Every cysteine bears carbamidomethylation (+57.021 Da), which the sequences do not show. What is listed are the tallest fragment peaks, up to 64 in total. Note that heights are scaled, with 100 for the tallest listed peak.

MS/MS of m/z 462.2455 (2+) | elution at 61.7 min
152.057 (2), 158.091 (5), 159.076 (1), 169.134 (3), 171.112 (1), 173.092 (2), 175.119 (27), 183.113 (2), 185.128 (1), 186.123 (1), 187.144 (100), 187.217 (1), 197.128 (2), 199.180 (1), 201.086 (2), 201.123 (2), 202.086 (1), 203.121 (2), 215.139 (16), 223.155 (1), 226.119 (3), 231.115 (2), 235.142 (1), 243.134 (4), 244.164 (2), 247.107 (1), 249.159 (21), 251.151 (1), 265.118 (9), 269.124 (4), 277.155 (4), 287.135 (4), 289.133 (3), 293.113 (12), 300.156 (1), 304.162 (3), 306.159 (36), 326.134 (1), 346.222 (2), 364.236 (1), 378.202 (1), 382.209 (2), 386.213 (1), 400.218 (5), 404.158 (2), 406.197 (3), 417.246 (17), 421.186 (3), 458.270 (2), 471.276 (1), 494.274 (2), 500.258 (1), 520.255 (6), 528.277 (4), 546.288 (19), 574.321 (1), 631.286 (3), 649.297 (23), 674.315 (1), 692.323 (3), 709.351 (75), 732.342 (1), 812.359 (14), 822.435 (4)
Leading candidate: TLYELER [99%]
PTMs: none
Monoisotopic mass: 922.4760 Da
Error: +0.5 ppm
Intensity explained: 70%
Bond coverage: 6 of 6
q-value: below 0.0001
Source protein: Beta-ketothiolase (bktB, Q5LWU3)
Position in protein: 360-366
Observed mass: 922.476 Da
Residues whose order the peaks leave open: none
Annotated peaks: 158.091 = y1-NH3; 175.119 = y1; 187.144 = a2; 197.128 = b2-H2O; 215.139 = b2; 243.134 = internal EL; 249.159 = internal LY-CO; 265.118 = internal YE-CO; 277.155 = internal LY; 287.135 = y2-NH3; 293.113 = internal YE; 304.162 = y2; 378.202 = b3; 400.218 = y3-NH3; 406.197 = internal LYE; 417.246 = y3; 528.277 = y4-H2O; 546.288 = y4; 692.323 = y5-NH3; 709.351 = y5; 822.435 = y6

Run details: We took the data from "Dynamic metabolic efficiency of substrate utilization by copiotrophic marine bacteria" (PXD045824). Species in the dataset: Alteromonas macleodii and Ruegeria pomeroyi DSS-3. The sample: strain: DSS-3; material: cells; medium: glucose + acetate. The protease used was trypsin. Spectra were acquired on Orbitrap Fusion.